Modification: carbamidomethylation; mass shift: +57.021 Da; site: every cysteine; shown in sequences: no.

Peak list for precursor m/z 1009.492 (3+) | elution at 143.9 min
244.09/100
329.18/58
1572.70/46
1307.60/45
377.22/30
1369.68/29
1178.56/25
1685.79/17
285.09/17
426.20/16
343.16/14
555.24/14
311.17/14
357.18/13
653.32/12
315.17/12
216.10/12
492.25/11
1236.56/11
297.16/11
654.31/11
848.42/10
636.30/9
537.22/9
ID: GADINTVNVDGLTALHQACIDENLDMVK
Match confidence: 0.90
PTMs: only the fixed ones
Matched intensity: 79%
From protein: Protein phosphatase 1 regulatory subunit 12B (Ppp1r12b, Q8BG95)
Position in protein: 81-108
Observed mass: 3025.454 Da
Peaks accounted for: 216.10: a3, 244.09: b3, 329.18: a4, 343.16: internal DIN, 357.18: b4, 377.22: y3, 492.25: y4, 555.24: b6-NH3, 653.32: b7-H2O, 654.31: y11^2, 848.42: y7, 1178.56: y21^2, 1236.56: y10, 1307.60: y11, 1572.70: y13, 1685.79: y14

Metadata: Sample: Mus musculus. The sample: material: whole brain lysate immunoprecipitate; treatment: anti-Gαo IP, GDP; dose: 100 µM nucleotide; extract: gel plug in-gel tryptic digest. Digested with trypsin. Instrument for these spectra: Q Exactive Plus.